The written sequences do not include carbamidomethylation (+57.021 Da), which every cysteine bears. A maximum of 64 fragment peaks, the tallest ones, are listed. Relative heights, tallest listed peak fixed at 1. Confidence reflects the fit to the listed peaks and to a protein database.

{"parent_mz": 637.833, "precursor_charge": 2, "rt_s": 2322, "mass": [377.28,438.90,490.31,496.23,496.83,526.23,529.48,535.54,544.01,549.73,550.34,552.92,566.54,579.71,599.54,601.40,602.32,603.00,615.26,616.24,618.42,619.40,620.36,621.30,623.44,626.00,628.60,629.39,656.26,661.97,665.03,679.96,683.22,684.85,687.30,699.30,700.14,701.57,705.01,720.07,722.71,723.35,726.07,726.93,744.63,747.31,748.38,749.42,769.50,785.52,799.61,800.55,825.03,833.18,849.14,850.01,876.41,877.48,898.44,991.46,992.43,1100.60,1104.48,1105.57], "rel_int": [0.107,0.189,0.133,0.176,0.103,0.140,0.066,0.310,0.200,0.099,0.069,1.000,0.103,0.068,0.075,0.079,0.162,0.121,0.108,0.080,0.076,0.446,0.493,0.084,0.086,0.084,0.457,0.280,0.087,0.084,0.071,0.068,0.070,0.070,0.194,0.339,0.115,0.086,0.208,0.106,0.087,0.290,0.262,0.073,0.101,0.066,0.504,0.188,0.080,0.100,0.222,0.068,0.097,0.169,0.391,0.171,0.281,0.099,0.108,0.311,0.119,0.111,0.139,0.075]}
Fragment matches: [(377.28, "y(3)"), (438.90, "y(7)++"), (490.31, "y(4)"), (496.23, "y(8)++"), (552.92, "y(9)++"), (601.40, "y(5)-H2O"), (602.32, "y(10)++ or y(5)-NH3"), (619.40, "y(5)"), (628.60, "p-H2O++"), (656.26, "b(6)"), (748.38, "y(6)"), (749.42, "y(6) 13C"), (785.52, "b(7)"), (876.41, "y(7)"), (877.48, "y(7) 13C"), (898.44, "b(8)"), (991.46, "y(8)"), (992.43, "y(8) 13C"), (1100.60, "b(10)"), (1104.48, "y(9)"), (1105.57, "y(9) 13C")]
Interpretation: AVIDKEEISDR [99%]
Formula: C53H91N15O21; Calculated monoisotopic mass: 1273.6514 Da; Explained intensity: 44%; Cleavages seen: 8 of 10; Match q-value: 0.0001

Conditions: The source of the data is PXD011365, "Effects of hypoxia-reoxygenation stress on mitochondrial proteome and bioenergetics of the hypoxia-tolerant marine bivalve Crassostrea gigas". Sample organism: Magallana gigas. Sample details: material: gill mitochondria; extract: phosphoprotein-enriched mitochondrial proteins. The protease here was trypsin. The method of fragmentation was CID. Fragment tolerance: 0.5 m/z.